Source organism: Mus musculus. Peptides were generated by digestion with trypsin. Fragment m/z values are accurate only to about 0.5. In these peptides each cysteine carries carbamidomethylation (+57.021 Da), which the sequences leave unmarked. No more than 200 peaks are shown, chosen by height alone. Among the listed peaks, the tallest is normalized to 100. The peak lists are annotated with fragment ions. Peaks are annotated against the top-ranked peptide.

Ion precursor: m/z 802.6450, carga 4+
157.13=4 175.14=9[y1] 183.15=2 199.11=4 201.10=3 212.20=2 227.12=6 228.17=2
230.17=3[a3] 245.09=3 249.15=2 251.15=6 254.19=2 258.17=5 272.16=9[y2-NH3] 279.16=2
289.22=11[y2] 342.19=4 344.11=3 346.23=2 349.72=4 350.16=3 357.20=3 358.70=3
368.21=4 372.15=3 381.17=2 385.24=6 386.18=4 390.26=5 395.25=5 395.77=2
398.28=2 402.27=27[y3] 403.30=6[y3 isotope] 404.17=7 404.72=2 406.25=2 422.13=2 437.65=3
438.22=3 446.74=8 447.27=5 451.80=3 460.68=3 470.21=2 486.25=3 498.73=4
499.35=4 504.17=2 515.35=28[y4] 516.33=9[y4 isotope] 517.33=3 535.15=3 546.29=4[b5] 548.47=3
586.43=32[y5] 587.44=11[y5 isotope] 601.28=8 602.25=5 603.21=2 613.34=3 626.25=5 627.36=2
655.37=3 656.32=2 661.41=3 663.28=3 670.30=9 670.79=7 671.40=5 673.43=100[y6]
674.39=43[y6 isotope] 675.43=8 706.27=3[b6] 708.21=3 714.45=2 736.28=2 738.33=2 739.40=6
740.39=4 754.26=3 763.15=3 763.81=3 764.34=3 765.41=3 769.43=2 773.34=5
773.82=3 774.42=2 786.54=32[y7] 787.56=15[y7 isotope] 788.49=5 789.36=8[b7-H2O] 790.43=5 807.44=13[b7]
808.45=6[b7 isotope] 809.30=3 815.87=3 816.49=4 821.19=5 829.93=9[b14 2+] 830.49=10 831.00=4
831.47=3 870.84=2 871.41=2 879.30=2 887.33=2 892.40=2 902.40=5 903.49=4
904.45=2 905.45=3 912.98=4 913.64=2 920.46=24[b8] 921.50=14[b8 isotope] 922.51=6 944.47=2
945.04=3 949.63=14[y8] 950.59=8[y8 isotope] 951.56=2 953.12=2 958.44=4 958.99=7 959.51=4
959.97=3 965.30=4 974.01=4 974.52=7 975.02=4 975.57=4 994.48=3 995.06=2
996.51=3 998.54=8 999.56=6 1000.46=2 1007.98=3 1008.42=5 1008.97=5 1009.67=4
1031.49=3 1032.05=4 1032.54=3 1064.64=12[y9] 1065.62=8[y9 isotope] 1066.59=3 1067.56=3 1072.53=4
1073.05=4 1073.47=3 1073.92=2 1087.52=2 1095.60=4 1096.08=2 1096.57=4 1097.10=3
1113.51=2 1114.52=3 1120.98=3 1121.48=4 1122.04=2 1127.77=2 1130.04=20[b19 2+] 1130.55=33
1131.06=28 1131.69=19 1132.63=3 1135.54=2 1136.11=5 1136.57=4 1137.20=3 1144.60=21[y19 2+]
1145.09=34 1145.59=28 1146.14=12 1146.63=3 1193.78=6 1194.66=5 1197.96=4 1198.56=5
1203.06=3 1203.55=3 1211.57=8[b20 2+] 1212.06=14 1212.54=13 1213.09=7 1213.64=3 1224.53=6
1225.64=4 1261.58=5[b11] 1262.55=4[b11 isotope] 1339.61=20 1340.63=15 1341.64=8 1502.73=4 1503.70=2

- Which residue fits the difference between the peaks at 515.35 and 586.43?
  The gap comes to 71.08. The residue that fits is alanine (A), residue mass 71.04.

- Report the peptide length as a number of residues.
  27 amino acid residues.

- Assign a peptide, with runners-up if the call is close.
  VGTKCCTLPEDQRLPCVEDYLSAILNR [high, 99%]

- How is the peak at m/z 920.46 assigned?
  The peak at m/z 920.46 comes from b8, that is, the first 8 residues (VGTKCCTL), charge 1+.

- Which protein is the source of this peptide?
  Albumin (Alb, P07724), residues 457 to 483.

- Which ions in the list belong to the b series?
  b5, b6, b7, b8, b11, b14, b19 and b20.

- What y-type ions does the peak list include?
  y1, y2, y3, y4, y5, y6, y7, y8, y9 and y19.